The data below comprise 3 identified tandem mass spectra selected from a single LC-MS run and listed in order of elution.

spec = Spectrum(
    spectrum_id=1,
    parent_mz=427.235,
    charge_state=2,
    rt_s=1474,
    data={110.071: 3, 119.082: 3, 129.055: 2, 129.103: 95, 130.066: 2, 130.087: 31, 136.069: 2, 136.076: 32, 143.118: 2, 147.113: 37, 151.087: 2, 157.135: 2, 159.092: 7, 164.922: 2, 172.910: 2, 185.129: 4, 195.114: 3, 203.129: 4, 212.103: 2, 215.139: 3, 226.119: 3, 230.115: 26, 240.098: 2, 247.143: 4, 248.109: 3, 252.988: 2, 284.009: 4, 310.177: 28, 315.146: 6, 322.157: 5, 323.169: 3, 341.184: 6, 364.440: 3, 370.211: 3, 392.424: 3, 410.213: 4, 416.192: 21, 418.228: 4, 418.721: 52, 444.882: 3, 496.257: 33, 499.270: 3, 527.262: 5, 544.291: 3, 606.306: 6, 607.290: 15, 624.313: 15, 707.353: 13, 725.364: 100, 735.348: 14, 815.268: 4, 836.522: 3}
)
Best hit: KTQWYK
How sure: firm, 99%
Other candidates: none found
Formula: C41H60N10O10
Bonds covered: 5 of 5
Marked peaks: y1 (147.113), y2 (310.177), y3 (496.257), y4 (624.313), y5 (725.364), b4 (544.291), b5 (707.353), y1-H2O (129.103), y1-NH3 (130.087), y4-H2O (606.306), y4-NH3 (607.290), b3-NH3 (341.184), b4-NH3 (527.262), p-H2O^2+ (418.228), p-NH3^2+ (418.721), internal TQ-H2O (212.103), internal TQ (230.115), internal QW (315.146), internal TQW (416.192), Imm-Y (136.076), Imm-W (159.092)

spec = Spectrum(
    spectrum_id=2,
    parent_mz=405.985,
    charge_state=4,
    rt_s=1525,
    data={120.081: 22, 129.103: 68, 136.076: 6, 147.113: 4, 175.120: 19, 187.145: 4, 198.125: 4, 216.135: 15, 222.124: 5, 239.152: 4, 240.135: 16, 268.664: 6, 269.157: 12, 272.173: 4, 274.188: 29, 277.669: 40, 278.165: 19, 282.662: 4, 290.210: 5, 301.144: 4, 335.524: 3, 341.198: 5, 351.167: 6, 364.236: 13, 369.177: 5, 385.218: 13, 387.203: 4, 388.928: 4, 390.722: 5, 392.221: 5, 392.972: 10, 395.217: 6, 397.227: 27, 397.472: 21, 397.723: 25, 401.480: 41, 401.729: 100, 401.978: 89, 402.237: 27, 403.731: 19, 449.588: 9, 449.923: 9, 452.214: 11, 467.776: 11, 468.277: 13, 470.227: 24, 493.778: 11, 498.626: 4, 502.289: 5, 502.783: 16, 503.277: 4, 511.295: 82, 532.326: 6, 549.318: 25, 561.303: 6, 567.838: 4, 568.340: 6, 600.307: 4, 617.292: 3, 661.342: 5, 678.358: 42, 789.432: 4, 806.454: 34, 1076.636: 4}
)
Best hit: QKETISKKEFQVR
How sure: firm, 99%
Other candidates: none found
Formula: C71H121N21O22
Bonds covered: 8 of 12
Marked peaks: y1 (175.120), y2 (274.188), y4 (549.318), y5 (678.358), y6 (806.454), y6^2+ (403.731), y7^2+ (467.776), y8^2+ (511.295), y8^3+ (341.198), y9^2+ (567.838), y3-NH3 (385.218), y5-NH3 (661.342), y6-NH3 (789.432), y6-NH3^2+ (395.217), y8-H2O^2+ (502.289), y8-NH3^2+ (502.783), b2-H2O (239.152), b2-NH3 (240.135), b3-NH3 (369.177), b4-NH3 (470.227), p-H2O^4+ (401.480), p-NH3^4+ (401.729), internal SK-H2O (198.125), internal SK (216.135), Imm-F (120.081), p-NH3^4+ 13C (401.978), y7^2+ 13C (468.277)

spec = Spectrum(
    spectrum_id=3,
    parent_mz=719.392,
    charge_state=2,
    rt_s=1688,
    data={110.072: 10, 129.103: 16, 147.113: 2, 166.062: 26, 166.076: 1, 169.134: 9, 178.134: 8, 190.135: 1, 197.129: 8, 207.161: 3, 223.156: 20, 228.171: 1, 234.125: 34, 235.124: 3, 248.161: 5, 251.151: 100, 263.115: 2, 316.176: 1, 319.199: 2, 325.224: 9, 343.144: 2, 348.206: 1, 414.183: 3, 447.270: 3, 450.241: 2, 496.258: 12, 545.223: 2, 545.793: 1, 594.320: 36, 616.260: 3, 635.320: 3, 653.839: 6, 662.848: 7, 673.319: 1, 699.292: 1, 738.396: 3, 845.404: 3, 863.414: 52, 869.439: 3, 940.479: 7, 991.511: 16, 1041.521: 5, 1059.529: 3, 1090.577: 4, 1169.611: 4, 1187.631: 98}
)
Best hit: LHPVKPMNAMATK
How sure: firm, 99%
Other candidates: none found
Formula: C63H108N18O16S2
Bonds covered: 10 of 12
Marked peaks: y1 (147.113), y2 (248.161), y3 (319.199), y4 (450.241), y6 (635.320), y8 (863.414), y9 (991.511), y9^2+ (496.258), y10 (1090.577), y10^2+ (545.793), y11 (1187.631), y11^2+ (594.320), y12^2+ (662.848), b2 (251.151), b3 (348.206), b4 (447.270), y1-H2O (129.103), y8-H2O (845.404), y11-H2O (1169.611), y12-H2O^2+ (653.839), a2 (223.156), internal PV-CO (169.134), internal PV (197.129), internal VK (228.171), internal PVK (325.224), internal PMN (343.144), internal PMNA (414.183), internal PMNAM (545.223), internal PMNAMA (616.260), Imm-H (110.072)

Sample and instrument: Material from Homo sapiens was analysed. Proteins were proteolysed with trypsin. Fragmentation was carried out by HCD.